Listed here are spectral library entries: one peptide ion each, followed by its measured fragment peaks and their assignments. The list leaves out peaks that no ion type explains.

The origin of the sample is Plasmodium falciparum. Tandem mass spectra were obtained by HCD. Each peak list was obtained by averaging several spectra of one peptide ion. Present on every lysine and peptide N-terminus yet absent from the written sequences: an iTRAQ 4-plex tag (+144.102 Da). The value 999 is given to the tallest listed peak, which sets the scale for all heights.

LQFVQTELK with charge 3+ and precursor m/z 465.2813
145.108	180	tag ion
203.103	67	internal TE-CO
213.088	52	internal TE-H2O
215.140	50	internal EL-CO
228.135	39	internal VQ
230.199	53	a1
231.098	64	internal TE
243.135	20	internal EL
258.194	140	b1
291.216	999	y1
358.259	32	a2
372.724	43	y5-H2O++
386.254	613	b2
404.301	764	y2
505.328	287	a3
515.333	183	y3-H2O
533.321	838	b3
604.398	64	a4
616.380	27	y4-H2O
632.392	267	b4
634.392	260	y4
744.439	32	y5-H2O
745.426	100	y5-NH3
760.451	46	b5
762.453	34	y5
843.487	22	b6-H2O
Reliability: secure

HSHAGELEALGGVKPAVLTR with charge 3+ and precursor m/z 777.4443
110.071	189	imm H
145.108	274	tag ion
158.092	55	y1-NH3
175.119	284	y1
209.103	103	internal HA
225.098	272	internal SH
243.134	74	internal EL
282.168	142	b1
317.663	52	b5++
372.224	59	y3-NH3
382.184	304	b6++
389.251	158	y3
438.727	187	b7++
464.807	184	y7++
478.266	111	a3
486.316	101	internal GGVK
488.250	87	b3-H2O
503.248	392	b8++
506.259	200	b3
514.340	51	y8++
529.761	50	b9-H2O++
538.766	386	b9++
542.852	205	y9++
549.305	53	a4
571.363	392	y10++
577.299	191	b4
627.905	193	y11++
634.319	59	b5
639.385	51	y6-NH3
656.410	999	y6
663.424	252	y12++
727.946	81	y13++
763.361	187	b6
771.442	224	prec-H2O+++
837.964	142	b14++
876.443	61	b7
877.522	229	y16++
913.039	224	y17++
928.608	216	y7
981.567	212	y18++
1005.490	90	b8
1025.084	199	y19++
1027.678	52	y8
1076.521	72	b9
1084.704	97	y9
1141.719	384	y10
1254.806	137	y11
Reliability: secure

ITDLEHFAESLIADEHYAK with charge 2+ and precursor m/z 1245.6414
110.071	324	imm H
136.076	449	imm Y
145.108	406	tag ion
258.194	142	b1
291.215	999	y1
362.252	329	y2
525.316	247	y3
587.354	212	b4
662.377	145	y4
716.396	428	b5
791.415	138	y5
825.456	96	a6
853.455	136	b6
977.478	110	y7
Reliability: secure